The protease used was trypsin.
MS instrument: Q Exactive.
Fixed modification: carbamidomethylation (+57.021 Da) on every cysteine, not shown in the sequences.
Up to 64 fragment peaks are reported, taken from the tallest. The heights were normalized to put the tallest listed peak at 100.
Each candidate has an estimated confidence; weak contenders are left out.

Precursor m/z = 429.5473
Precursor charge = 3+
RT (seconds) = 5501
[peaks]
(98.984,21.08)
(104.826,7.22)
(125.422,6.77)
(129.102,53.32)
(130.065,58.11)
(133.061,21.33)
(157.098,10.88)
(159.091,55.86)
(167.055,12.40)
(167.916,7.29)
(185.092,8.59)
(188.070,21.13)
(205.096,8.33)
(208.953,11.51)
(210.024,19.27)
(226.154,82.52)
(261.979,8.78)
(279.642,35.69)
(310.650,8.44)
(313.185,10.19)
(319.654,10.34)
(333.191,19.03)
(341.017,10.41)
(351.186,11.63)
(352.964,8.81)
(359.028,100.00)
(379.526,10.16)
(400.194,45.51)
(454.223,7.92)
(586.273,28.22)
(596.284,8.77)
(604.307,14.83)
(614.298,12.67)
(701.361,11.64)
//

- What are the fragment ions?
  y1+ 205.096
y2+ 333.191
y5+ 604.307
y6+ 701.361
y6++ 351.186
b3+ 400.194
b4+ 586.273
internal SPK 313.185
Imm-W 159.091

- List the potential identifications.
  1) DQRWPSSPKW - 99%